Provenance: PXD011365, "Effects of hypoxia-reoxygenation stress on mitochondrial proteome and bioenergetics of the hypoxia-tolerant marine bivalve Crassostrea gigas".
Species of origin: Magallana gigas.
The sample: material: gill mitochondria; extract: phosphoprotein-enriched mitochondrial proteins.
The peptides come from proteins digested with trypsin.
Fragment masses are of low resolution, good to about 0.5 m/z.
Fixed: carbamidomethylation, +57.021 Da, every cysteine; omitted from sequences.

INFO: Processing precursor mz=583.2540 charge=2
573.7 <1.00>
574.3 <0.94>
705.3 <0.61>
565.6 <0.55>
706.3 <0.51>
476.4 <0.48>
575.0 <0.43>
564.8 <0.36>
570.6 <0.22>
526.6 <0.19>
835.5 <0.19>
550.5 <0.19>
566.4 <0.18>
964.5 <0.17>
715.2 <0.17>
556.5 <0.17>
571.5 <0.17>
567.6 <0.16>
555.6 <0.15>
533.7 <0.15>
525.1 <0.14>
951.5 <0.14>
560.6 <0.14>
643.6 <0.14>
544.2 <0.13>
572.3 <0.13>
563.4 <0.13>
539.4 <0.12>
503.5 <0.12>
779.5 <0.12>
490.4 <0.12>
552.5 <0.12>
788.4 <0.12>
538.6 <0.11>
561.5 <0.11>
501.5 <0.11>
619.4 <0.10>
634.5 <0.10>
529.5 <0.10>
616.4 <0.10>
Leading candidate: SNEESEDLSR
Confidence: 99%
Modified residues: none
Elemental formula: C44H72N14O23
Monoisotopic mass: 1164.4895 Da
Error: +3.4 ppm
Bond coverage: 5 of 9
Neutral mass: 1164.493 Da
Stretches of unproven order: S1-N2, D7-R10
Labelled peaks: 574.3 -> p-H2O 2+ | 706.3 -> y6 | 835.5 -> y7 | 964.5 -> y8 | 490.4 -> y4 | 619.4 -> y5